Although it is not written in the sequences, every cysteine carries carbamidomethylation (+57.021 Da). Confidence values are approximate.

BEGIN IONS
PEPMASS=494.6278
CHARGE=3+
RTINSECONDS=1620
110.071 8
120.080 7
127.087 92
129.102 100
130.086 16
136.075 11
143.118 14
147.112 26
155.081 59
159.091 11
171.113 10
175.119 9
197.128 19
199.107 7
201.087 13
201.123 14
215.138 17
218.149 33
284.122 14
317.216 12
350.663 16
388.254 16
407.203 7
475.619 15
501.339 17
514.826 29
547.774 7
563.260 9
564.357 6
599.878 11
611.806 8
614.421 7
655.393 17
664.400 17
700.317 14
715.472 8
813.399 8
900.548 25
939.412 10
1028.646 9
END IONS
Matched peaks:
- y1, 147.112
- y2, 218.149
- y3, 317.216
- y4, 388.254
- y5, 501.339
- y6, 614.421
- y7, 715.472
- y9, 900.548
- y10, 1028.646
- y10^2, 514.826
- y11^2, 564.357
- y12^2, 599.878
- y13^2, 664.400
- y14^3, 475.619
- b2, 155.081
- b3, 284.122
- y1-H2O, 129.102
- y1-NH3, 130.086
- y2-NH3, 201.123
- y13-H2O^2, 655.393
- a2, 127.087
- AV-CO internal, 143.118
- AV internal, 171.113
- TL-H2O internal, 197.128
- EA internal, 201.087
- TL internal, 215.138
Interpretation: GPEAVKGQTLLAVAK [99%]
Error: +0.2 ppm | Share of listed intensity explained: 82% | Source protein: Leucine-rich alpha-2-glycoprotein (LRG1, P02750) | Position in protein: 331-345 | Organism: Homo sapiens | Observed mass: 1480.862 Da | Residues whose order the peaks leave open: G7-Q8

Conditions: The origin of the sample is Homo sapiens. Experimental condition: material: urine; clinical group: healthy; extract: protein fraction (ultrafiltration retentate, digested); fraction: fraction 6; method: LC-MS/MS, Q Exactive. The spectra were recorded with HCD fragmentation.